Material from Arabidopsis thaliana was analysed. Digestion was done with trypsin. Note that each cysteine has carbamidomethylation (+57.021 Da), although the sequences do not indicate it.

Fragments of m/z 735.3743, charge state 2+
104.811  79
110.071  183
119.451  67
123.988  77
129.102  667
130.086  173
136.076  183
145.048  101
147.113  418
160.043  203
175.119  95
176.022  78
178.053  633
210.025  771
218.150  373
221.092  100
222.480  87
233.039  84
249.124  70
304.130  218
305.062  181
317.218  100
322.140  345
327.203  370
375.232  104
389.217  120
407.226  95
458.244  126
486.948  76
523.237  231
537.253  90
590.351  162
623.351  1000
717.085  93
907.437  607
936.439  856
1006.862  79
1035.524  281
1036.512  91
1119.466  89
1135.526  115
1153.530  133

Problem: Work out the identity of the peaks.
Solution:
147.113: y1+
218.150: y2+
317.218: y3+
590.351: y6+
907.437: y9+
1035.524: y10+
221.092: b2+
322.140: b3+
1153.530: b11+
129.102: y1-H2O+
130.086: y1-NH3+
304.130: b3-H2O+
1135.526: b11-H2O+
136.076: Y immonium

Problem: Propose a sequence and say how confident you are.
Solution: YGTLKSDDATTVAK
Probability correct: 90%
Alternatives: nothing close

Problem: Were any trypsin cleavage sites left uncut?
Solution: The enzyme failed to cut after K5, giving a count of 1.

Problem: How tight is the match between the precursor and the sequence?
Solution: The calculated m/z comes out at 735.3777, for an error of -4.7 ppm.

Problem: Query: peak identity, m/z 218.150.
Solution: m/z 218.150 = y2+; the last 2 residues (AK), charge 1+.